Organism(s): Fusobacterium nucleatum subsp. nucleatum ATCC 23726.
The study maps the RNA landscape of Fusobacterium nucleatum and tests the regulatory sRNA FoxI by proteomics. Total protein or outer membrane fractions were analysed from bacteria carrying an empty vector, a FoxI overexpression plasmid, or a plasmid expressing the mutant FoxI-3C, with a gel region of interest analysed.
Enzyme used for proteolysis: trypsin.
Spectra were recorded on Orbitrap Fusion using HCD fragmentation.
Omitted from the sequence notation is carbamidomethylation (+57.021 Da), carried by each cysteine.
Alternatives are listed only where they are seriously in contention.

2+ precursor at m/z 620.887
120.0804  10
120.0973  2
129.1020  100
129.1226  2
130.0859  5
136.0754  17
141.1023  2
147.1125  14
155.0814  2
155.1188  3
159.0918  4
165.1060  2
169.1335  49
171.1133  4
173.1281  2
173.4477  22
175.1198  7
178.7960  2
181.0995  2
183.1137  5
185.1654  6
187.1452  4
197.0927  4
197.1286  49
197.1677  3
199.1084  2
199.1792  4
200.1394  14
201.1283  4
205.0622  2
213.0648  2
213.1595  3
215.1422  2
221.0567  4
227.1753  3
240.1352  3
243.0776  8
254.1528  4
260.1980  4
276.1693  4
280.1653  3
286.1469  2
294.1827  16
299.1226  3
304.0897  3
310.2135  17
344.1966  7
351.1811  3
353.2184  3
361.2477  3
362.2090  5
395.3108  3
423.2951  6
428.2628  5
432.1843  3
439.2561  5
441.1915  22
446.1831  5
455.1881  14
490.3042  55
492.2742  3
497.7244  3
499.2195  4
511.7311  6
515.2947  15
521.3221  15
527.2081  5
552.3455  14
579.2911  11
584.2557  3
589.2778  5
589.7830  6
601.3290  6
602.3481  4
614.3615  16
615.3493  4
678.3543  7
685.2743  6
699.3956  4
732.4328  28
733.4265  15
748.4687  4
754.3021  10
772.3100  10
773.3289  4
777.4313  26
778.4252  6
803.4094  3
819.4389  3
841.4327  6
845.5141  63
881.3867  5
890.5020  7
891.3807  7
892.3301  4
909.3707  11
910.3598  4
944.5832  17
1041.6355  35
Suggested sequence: AKPVILEPVFK
Confidence: 99%
Runners-up: none in contention
Source protein: Elongation factor G (fusA, Q8R602)
Protein positions: 597-607
Protein's organism: Fusobacterium nucleatum
Observed mass: 1239.759 Da
Residues the ladder does not order: A1-K2, L6-E7, P8-V9
Peak identities:
y1-H2O+ 129.1020
y7+ 845.5141
y4+ 490.3042
y9+ 1041.6355
y6+ 732.4328
internal-PVI 310.2135
y8+ 944.5832
y2+ 294.1827
y9++ 521.3221
y1+ 147.1125
b2+ 200.1394
imm(F) 120.0804
internal-PVF 344.1966
y5-H2O+ 601.3290
internal-PVIL 423.2951
y1-NH3+ 130.0859
internal-LEPV 439.2561
b2-NH3+ 183.1137
y2-H2O+ 276.1693
b3-NH3+ 280.1653